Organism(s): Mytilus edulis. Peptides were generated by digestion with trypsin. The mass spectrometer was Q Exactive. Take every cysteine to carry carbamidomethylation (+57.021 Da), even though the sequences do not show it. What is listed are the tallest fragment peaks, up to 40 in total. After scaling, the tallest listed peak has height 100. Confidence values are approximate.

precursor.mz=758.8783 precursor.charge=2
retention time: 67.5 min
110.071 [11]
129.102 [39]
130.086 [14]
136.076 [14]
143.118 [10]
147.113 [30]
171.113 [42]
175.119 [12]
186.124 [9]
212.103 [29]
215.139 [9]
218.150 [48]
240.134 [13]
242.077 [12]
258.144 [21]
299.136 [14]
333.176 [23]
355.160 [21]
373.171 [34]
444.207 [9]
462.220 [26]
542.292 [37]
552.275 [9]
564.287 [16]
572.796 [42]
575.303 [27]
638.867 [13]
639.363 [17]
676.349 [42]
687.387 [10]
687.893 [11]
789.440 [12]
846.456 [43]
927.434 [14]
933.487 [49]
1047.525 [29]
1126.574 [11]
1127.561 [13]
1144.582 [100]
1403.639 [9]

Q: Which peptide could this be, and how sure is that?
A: LGSDPNSGLTIEDAK
Conf.: secure

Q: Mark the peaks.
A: 1144.58 -> y11, 933.49 -> y9, 218.15 -> y2, 846.46 -> y8, 676.35 -> y6, 572.80 -> y11(2+), 171.11 -> b2, 129.10 -> y1-H2O, 373.17 -> b4, 147.11 -> y1, 1047.53 -> y10, 212.10 -> internal PN, 575.30 -> y5, 462.22 -> y4, 333.18 -> y3, 355.16 -> b4-H2O, 258.14 -> b3, 564.29 -> y11-NH3(2+), 130.09 -> y1-NH3, 299.14 -> internal PNS, 240.13 -> b3-H2O, 1127.56 -> y11-NH3, 789.44 -> y7, 1126.57 -> y11-H2O, 143.12 -> a2, 215.14 -> internal LT, 444.21 -> y4-H2O